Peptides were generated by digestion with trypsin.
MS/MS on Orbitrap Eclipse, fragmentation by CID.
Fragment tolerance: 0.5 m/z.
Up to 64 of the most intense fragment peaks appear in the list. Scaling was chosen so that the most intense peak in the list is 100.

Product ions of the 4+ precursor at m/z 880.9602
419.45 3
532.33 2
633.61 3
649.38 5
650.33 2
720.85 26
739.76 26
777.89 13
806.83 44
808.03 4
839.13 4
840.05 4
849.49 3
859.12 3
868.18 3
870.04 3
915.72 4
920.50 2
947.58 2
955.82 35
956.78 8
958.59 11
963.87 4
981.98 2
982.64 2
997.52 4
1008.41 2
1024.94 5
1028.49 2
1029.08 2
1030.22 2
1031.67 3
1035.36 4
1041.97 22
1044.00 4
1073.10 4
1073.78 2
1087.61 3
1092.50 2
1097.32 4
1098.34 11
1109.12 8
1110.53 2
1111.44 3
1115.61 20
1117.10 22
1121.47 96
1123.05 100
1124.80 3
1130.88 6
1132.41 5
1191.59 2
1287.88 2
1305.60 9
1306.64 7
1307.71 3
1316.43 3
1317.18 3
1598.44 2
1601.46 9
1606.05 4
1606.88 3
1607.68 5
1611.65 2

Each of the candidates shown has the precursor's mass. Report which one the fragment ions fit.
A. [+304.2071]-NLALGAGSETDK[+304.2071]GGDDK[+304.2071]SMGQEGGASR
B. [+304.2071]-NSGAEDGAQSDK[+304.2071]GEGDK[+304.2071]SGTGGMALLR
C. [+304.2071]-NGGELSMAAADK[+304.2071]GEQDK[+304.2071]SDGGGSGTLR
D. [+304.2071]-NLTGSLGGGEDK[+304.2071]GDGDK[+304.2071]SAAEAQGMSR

D
b and y ion matches: 7 for A, 3 for B, 5 for C and 29 for D.

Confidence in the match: 0.99
Assignments: b1 (419.45), b2 (532.33), y6 (649.38), y6 isotope (650.33), y11(2+) (720.85), y16(3+) (739.76), y17(3+) or y12(2+) (777.89), y13(2+) (806.83), y8 (849.49), y9 (920.50), b7 (947.58), b14(2+) (955.82), b21(3+) (958.59), b16(2+) (1041.97), b11 (1305.60), b11 isotope (1306.64), y21(2+) (1316.43)